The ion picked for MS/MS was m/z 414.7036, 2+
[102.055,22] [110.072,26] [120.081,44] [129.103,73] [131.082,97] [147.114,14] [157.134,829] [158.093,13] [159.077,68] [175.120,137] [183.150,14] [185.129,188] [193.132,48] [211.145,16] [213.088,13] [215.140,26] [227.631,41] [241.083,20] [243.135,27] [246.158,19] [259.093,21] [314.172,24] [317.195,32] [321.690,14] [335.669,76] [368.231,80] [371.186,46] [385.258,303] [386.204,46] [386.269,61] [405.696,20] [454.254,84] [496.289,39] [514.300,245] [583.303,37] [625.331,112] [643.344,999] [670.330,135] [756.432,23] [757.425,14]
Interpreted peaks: {"175.120": "y1 +R", "246.158": "y2 +A", "317.195": "y3 +A", "454.254": "y4 +H", "227.631": "y4++", "583.303": "y5 +E", "670.330": "y6 +S", "335.669": "y6++", "371.186": "y7++ +A", "159.077": "b2 +SA", "158.093": "y1-NH3", "131.082": "a2", "405.696": "parent-H2O++", "102.055": "imm(E)", "110.072": "imm(H)"}
Rank 1: SASEHAAR (prob. 0.99)
Elemental formula: C32H53N13O13
Error: +4.9 ppm
Explained intensity: 21%
Backbone bonds with an ion: 7 of 7
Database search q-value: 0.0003
Measured neutral mass: 827.393 Da
Termini: one end was not made by the enzyme

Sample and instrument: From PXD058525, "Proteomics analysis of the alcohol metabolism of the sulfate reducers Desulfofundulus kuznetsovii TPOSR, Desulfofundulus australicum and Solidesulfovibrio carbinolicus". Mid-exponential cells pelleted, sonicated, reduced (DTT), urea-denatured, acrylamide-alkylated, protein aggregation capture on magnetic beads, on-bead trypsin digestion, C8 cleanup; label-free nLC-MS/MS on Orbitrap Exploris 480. Sample conditions: material: cells; genotype: wild type; treatment: electron donor: methanol; dose: 20 mM; medium: sulfate basal medium with cobalt and vitamin B12; time: mid-exponential phase. Protein digestion was performed with trypsin. Precursors were fragmented using HCD; instrument: Orbitrap Exploris 480.